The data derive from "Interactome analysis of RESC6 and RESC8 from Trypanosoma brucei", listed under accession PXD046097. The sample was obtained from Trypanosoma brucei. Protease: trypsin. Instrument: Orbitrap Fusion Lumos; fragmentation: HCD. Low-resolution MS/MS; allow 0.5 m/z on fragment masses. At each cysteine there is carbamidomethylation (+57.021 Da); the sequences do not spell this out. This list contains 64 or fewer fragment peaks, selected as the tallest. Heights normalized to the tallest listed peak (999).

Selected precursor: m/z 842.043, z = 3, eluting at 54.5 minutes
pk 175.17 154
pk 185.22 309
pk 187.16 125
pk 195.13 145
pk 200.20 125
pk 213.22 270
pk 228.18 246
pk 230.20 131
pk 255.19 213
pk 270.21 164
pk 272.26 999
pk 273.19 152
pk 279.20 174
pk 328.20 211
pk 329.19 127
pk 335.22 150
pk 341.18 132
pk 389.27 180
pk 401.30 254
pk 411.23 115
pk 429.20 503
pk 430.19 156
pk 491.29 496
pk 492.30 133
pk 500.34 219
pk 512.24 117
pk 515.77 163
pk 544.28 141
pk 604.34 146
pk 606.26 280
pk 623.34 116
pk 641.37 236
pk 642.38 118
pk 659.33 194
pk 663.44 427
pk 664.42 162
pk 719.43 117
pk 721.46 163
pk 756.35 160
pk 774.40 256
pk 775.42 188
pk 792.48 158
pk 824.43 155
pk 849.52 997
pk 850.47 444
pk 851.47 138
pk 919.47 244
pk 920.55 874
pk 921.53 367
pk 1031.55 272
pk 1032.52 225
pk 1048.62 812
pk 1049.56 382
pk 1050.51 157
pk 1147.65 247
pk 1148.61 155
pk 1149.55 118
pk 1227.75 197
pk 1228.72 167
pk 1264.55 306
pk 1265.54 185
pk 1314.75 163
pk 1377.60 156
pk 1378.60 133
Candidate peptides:
  ETDPSEDPDYDLVQAGEYVEPR | secure
Mods: none; Monoisotopic mass: 2523.0925 Da; Bonds covered: 13 of 21; Protein's organism: Trypanosoma brucei; Stretches of unproven order: E1-E6, P8-D11
Peak annotations: y1 (175.17) | b2-H2O (213.22) | y2-NH3 (255.19) | y2 (272.26) | b3-H2O (328.20) | y3 (401.30) | y4 (500.34) | b5-H2O (512.24) | b6-H2O (641.37) | b6-H2O M+1 (642.38) | b6 (659.33) | y5 (663.44) | y5 M+1 (664.42) | b7-H2O (756.35) | b7 (774.40) | y6 (792.48) | y7 (849.52) | y7 M+1 (850.47) | y8 (920.55) | y8 M+1 (921.53) | y9-NH3 (1031.55) | y9-NH3 M+1 (1032.52) | y9 (1048.62) | y9 M+1 (1049.56) | y10 (1147.65) | y10 M+1 (1148.61) | b11 (1264.55) | b11 M+1 (1265.54) | b12 (1377.60) | b12 M+1 (1378.60)